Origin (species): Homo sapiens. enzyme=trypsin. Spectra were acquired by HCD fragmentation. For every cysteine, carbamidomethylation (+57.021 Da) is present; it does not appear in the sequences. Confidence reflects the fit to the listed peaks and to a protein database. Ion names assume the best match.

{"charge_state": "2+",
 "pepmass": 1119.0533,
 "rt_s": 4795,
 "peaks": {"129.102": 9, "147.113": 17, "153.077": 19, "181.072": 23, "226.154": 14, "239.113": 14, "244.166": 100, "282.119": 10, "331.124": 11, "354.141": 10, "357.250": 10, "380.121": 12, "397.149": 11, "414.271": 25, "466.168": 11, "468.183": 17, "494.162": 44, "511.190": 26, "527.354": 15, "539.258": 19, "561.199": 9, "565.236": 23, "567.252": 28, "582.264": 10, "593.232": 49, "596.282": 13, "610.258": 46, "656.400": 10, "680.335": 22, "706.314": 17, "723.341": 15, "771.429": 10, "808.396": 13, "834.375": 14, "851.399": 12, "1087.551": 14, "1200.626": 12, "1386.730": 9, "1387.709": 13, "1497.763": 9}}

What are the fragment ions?
147.113 (y1 +K), 244.166 (y2 +P), 357.250 (y3 +L), 414.271 (y4 +G), 527.354 (y5 +I), 656.400 (y6 +E), 771.429 (y7 +D), 1087.551 (y10 +NAM), 1200.626 (y11 +L), 1386.730 (y12 +W), 181.072 (b1 +(carb)-H), 282.119 (b2 +T), 397.149 (b3 +D), 511.190 (b4 +N), 610.258 (b5 +V), 723.341 (b6 +I), 851.399 (b7 +Q), 129.102 (y1-H2O), 226.154 (y2-H2O), 1497.763 (y13-NH3), 494.162 (b4-NH3), 593.232 (b5-NH3), 706.314 (b6-NH3), 834.375 (b7-NH3), 153.077 (a1), 582.264 (a5), 331.124 (int. TDN)

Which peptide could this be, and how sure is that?
(carb)-HTDNVIQWLNAMDEIGLPK
Match probability: 0.99

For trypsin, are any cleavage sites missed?
Missed sites: 0.

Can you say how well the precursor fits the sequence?
theoretical_mz=1119.0546; error=-1.2 ppm.

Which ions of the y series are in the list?
y1, y2, y3, y4, y5, y6, y7, y10, y11 and y12.